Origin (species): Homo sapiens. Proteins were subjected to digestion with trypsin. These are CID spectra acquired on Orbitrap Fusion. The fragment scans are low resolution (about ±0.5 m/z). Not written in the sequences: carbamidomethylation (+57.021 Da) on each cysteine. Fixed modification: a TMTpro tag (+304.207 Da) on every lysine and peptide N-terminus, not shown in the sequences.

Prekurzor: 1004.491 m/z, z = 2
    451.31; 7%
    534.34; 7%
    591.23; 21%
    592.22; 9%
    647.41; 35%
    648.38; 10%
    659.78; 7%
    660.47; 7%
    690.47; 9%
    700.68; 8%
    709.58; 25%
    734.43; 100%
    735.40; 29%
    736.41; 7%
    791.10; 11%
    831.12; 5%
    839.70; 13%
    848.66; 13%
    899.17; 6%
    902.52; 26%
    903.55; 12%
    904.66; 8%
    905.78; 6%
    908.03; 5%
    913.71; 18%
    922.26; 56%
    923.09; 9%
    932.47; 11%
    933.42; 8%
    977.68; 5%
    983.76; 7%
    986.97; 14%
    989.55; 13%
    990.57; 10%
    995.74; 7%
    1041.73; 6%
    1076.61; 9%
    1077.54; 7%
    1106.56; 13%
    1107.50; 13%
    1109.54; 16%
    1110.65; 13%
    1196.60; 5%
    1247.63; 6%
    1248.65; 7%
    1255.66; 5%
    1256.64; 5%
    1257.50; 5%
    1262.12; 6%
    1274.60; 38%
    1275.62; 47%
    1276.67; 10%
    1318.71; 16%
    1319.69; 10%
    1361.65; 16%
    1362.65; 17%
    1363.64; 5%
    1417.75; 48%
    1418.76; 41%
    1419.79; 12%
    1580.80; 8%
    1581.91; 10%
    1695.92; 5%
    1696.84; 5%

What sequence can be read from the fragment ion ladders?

With m/z 1004.491 and charge 2+, the precursor has a neutral mass of 2006.967 Da.

Beginning at water plus a proton (19.018), read the y ions from the C-terminus:
y(n) 591.23: +572.21 = a gap, left open
y(n) 690.47: +99.24 = V
y(n) 932.47: +242.00 = a gap that could be E + L/I, or N + Q
y(n) 1106.56: +174.09 = a gap consistent with S + S
y(n) 1274.60: +168.04 = a gap that could be A + P
y(n) 1361.65: +87.05 = S
Last y ion to whole peptide (MH+): 646.32 = a gap that could be R + W, after taking off the terminal +304.21

The b series goes from the N-terminus, and its starting value is a proton (1.007):
b2 534.34: +533.33 = a gap that could be D + N, or Q + T, after taking off the terminal +304.21
b3 647.41: +113.07 = L/I
b4 734.43: +87.02 = S
b6 902.52: +168.09 = a gap that could be A + P
b7 989.55: +87.03 = S
b8 1076.61: +87.06 = S
b10 1247.63: +171.02 = a gap that could be G + N
b11 1318.71: +71.08 = A
b12 1417.75: +99.04 = V
b13 1580.80: +163.05 = Y
b14 1695.92: +115.12 = D
Delta (MH+ - H2O - last b): 294.04 = a gap that could be F + F, or F + M(+15.99), or M + Y, or M(+15.99) + M(+15.99)

These singly charged ions give only part of the sequence: {533.33}LS{168.09}SS{171.02}AVYD{294.04}. Each L may be isoleucine.

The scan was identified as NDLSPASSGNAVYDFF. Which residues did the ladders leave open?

533.33 Da is (+304.21)-ND, whose residues add up to 533.277.
168.09 Da is PA, whose residues add up to 168.090.
171.02 Da is GN, whose residues add up to 171.064.
294.04 Da is FF, whose residues add up to 294.137.
The peptide's calculated mass is 2006.955 Da.

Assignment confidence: confident, 99%
Fragment matches: 734.43 b4, 1417.75 b12, 1418.76 b12 M+1, 1274.60 y12, 647.41 b3, 735.40 b4 M+1, 902.52 b6, 591.23 y4, 1362.65 y13 M+1, 1361.65 y13, 1318.71 b11, 989.55 b7, 1106.56 y10, 903.55 b6 M+1, 932.47 y8, 1319.69 b11 M+1, 990.57 b7 M+1, 648.38 b3 M+1, 1076.61 b8, 592.22 y4 M+1, 690.47 y5, 933.42 y8 M+1, 1580.80 b13, 534.34 b2, 995.74 p-H2O 2+, 1077.54 b8 M+1, 1247.63 b10, 1696.84 b14 M+1, 1257.50 y12-NH3, 1695.92 b14